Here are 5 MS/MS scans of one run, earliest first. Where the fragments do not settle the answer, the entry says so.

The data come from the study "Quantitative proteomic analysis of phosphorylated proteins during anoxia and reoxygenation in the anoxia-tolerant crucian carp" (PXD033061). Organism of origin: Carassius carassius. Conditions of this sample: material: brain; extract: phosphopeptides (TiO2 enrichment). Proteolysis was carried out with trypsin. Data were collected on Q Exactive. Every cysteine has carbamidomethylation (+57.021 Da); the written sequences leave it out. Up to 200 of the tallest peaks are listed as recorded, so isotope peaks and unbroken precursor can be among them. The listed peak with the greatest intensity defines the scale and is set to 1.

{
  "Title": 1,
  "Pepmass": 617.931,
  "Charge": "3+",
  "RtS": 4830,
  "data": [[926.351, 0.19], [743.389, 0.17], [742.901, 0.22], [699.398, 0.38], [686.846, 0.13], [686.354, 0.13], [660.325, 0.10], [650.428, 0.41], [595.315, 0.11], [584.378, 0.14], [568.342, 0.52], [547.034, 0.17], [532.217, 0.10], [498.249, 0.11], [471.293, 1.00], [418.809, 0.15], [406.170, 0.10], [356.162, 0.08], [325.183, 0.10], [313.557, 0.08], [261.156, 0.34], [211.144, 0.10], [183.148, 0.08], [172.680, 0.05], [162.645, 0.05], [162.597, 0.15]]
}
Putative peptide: GGVHFT[Phospho]DDDEDIPINK - 90%
What each peak is:
ion	m/z
int. IP-CO	183.148
int. IP	211.144
y2	261.156
b8-H3PO4++	406.170
y4	471.293
b5	498.249
y5	584.378
y6	699.398

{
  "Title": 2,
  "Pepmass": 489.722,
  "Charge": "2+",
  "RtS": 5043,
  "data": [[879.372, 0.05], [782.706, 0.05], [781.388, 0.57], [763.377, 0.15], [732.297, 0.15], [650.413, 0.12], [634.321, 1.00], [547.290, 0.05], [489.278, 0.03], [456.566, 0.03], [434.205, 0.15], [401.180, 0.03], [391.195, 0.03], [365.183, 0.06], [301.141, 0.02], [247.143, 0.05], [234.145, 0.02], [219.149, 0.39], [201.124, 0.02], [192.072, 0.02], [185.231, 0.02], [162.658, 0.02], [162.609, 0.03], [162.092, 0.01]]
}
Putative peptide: VFSLS[Phospho]MSK - 95%
What each peak is:
ion	m/z
int. SL	201.124
a2	219.149
y2	234.145
b2	247.143
y3	365.183
y7-H3PO4++	391.195
y4-H3PO4	434.205
y5-H3PO4	547.290
y6-H3PO4	634.321
y6	732.297
y7-H3PO4	781.388
y7	879.372

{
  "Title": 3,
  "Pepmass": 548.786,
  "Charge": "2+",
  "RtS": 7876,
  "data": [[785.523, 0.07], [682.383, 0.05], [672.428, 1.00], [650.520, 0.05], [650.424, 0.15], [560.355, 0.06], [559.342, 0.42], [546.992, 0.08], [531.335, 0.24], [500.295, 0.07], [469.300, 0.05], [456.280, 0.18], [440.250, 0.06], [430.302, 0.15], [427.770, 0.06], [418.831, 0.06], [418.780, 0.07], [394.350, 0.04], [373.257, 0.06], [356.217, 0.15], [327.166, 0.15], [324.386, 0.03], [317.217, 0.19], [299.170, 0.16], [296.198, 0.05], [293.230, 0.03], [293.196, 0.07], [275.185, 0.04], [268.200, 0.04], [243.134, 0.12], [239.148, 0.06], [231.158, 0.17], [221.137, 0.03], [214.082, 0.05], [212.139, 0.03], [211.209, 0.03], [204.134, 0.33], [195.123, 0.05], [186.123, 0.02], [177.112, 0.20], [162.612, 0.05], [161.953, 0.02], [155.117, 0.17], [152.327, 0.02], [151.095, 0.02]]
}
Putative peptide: SGS[Phospho]ILELIGK - 95%
What each peak is:
ion	m/z
y2-H2O	186.123
y2	204.134
b3-H3PO4	214.082
int. LE	243.134
y3	317.217
b4-H3PO4	327.166
int. ILE	356.217
y8-H3PO4++	427.770
y4	430.302
b5-H3PO4	440.250
y9-H3PO4++	456.280
int. ILEL	469.300
y5	559.342
y6	672.428

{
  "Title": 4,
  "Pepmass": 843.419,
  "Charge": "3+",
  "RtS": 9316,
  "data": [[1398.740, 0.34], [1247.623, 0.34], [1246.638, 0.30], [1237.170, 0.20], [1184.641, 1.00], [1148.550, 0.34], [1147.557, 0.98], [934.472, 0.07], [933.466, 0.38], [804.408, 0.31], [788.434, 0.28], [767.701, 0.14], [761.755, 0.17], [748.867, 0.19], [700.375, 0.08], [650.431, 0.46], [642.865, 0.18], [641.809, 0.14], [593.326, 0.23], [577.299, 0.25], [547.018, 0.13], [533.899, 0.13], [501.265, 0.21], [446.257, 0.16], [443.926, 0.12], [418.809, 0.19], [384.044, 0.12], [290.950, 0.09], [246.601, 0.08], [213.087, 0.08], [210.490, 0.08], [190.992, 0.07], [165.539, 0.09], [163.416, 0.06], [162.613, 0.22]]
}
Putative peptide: KASRYS[Phospho]IPDLAVDVEQVMGLEK - 60% or KAS[Phospho]RYSIPDLAVDVEQVMGLEK - 30%
The fragments leave the site open.
What each peak is under the best match:
ion	m/z
int. PD	213.087
y4	446.257
y5	577.299
b11++	641.809
b13++	748.867
b7-H3PO4	788.434
y8	933.466
y8 isotope	934.472
y10	1147.557
b11-H3PO4	1184.641
y11	1246.638
b13-H3PO4	1398.740

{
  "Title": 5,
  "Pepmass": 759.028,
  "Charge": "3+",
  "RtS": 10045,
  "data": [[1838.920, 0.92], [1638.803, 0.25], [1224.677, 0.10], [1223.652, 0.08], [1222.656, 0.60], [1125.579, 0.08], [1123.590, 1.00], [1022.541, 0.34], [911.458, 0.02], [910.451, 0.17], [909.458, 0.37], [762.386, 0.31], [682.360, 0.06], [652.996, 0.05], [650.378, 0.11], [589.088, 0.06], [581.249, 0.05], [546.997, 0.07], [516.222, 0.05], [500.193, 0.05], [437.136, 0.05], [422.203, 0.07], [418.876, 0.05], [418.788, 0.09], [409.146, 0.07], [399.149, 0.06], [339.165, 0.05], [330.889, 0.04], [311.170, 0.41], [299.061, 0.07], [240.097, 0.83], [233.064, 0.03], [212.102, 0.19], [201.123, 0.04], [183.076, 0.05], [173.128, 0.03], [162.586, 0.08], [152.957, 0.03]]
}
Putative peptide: [Acetyl]-AS[Phospho]GVTVDDSVVTIFNDMKVR - 90%
What each peak is:
ion	m/z
int. VT-CO	173.128
b2-H3PO4	183.076
int. VT	201.123
b3-H3PO4	240.097
b4-H3PO4	339.165
a4	409.146
b4	437.136
y6	762.386
y7	909.458
y8	1022.541
y9	1123.590
y10	1222.656
y10 isotope	1223.652
y14	1638.803
y16	1838.920